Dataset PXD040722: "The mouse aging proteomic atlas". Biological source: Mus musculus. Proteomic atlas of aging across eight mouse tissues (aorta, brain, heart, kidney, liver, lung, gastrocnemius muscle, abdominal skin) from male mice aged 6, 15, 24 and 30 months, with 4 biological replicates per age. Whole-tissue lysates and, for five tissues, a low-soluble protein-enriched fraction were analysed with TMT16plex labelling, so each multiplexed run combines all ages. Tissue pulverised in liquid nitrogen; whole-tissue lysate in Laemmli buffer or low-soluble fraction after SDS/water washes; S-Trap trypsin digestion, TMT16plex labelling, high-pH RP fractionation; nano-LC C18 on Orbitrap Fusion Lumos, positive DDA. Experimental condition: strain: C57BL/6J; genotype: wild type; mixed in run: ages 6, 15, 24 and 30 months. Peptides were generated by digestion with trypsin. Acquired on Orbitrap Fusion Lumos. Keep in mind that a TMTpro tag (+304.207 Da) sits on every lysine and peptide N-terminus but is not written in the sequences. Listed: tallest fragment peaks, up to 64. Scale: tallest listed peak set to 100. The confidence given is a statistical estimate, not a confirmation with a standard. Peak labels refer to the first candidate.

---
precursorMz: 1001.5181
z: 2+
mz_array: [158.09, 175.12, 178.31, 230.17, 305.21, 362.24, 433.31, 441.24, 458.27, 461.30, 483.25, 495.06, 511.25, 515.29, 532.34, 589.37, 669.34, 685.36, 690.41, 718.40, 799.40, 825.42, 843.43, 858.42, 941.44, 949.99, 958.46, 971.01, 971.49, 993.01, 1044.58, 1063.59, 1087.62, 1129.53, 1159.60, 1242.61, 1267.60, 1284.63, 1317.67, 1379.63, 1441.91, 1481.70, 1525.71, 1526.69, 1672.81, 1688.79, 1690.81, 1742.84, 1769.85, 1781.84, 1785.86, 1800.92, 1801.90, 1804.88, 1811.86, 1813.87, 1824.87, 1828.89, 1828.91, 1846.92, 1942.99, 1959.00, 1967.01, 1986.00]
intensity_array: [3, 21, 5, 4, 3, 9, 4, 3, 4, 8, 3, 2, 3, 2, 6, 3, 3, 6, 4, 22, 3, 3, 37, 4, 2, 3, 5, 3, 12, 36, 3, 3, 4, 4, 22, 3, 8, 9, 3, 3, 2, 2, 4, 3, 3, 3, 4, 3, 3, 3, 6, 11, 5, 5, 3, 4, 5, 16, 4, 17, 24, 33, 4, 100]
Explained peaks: 175.12 y1 +R, 458.27 y4 +P(ox)GI, 515.29 y5 +G, 685.36 y7 +P(ox)G, 843.43 y9 +GT, 958.46 y10 +D, 1284.63 y13 +P(ox)GR, 362.24 b1 +G, 461.30 b2 +V, 532.34 b3 +A, 589.37 b4 +G, 718.40 b5 +E, 1044.58 b8 +P(ox)GR, 1159.60 b9 +D, 1317.67 b11 +GT, 158.09 y1-NH3, 441.24 y4-NH3, 825.42 y9-H2O, 1267.60 y13-NH3, 433.31 a2, 690.41 a5, 993.01 precursor-NH3++, 511.25 int(P(ox)GGP(ox)GI), 305.21 whole tag
Candidate peptides: {"GVAGEP(ox)GRDGTP(ox)GGP(ox)GIR": "medium"}